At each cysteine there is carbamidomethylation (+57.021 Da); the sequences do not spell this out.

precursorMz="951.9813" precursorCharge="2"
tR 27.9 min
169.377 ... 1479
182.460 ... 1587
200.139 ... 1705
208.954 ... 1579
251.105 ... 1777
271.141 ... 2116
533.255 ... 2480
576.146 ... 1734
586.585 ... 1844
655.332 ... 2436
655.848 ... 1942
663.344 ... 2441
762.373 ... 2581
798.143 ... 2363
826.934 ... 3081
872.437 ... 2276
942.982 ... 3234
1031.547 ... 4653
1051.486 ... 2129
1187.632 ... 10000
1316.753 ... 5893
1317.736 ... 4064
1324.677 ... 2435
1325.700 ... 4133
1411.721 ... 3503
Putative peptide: SYLQSHGVEVTTESPLR (prob. 90%)
Elemental formula: C82H131N23O29 | Monoisotopic mass: 1901.9483 Da | Intensity explained: 42% | Bond coverage: 5 of 16 | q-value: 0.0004 | Protein match: Pseudomonalisin (pcp4, A0A0D8FTV2) | Position in protein: 43-59 | Protein's organism: Ferrimicrobium acidiphilum | Order not fixed by the main ion series: S1-Y2, L3-Q4, G7-V8, E9-R17
What each peak is:
169.377 ... 1479 unknown
182.460 ... 1587 unknown
200.139 ... 1705 unknown
208.954 ... 1579 unknown
251.105 ... 1777 b2
271.141 ... 2116 unknown
533.255 ... 2480 unknown
576.146 ... 1734 unknown
586.585 ... 1844 unknown
655.332 ... 2436 unknown
655.848 ... 1942 unknown
663.344 ... 2441 unknown
762.373 ... 2581 unknown
798.143 ... 2363 unknown
826.934 ... 3081 y15++
872.437 ... 2276 b8
942.982 ... 3234 p-H2O++
1031.547 ... 4653 y9
1051.486 ... 2129 unknown
1187.632 ... 10000 y11
1316.753 ... 5893 unknown
1317.736 ... 4064 unknown
1324.677 ... 2435 y12
1325.700 ... 4133 unknown
1411.721 ... 3503 y13

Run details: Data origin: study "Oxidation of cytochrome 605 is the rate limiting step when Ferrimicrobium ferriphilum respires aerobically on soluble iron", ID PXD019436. Source species: Ferrimicrobium acidiphilum DSM 19497. Experimental condition: strain: DSM 19497; material: cells. The proteins underwent trypsin digestion. Data were collected with HCD fragmentation on Orbitrap Fusion.